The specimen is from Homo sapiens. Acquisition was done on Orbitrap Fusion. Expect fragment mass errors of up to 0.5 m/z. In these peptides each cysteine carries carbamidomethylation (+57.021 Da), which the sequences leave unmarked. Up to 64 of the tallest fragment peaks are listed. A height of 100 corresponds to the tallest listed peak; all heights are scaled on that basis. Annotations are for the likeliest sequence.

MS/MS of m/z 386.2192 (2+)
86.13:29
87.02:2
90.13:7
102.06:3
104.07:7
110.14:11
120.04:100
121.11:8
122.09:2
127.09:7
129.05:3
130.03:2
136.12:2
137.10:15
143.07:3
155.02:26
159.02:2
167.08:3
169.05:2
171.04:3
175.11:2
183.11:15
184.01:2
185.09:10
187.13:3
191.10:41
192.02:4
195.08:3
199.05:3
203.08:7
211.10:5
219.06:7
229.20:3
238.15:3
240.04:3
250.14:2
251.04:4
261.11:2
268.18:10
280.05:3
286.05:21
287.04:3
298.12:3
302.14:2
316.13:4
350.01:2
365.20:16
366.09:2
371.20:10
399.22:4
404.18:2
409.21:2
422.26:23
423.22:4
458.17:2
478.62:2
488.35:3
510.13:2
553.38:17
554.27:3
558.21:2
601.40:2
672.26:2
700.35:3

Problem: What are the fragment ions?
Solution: y1 +K[Label:13C(6)15N(2)] at 155.02; y2 +L at 268.18; y3 +P at 365.20; y4 +G at 422.26; y5 +M at 553.38; y6 +F at 700.35; b2 +AF at 219.06; y1-H2O at 137.10; y2-H2O at 250.14; a2 at 191.10; immonium L/I at 86.13; immonium M at 104.07; immonium F at 120.04; y3 M+1 at 366.09; y4 M+1 at 423.22; y5 M+1 at 554.27

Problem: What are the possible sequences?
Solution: AFMGPLK[Label:13C(6)15N(2)]
Probability: 99%
Runners-up: none in contention

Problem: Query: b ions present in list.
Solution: b2.

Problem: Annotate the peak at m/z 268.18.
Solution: The identity of the m/z 268.18 peak is y2: the last 2 residues (LK), charge 1+.

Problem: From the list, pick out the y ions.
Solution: y1, y2, y3, y4, y5 and y6.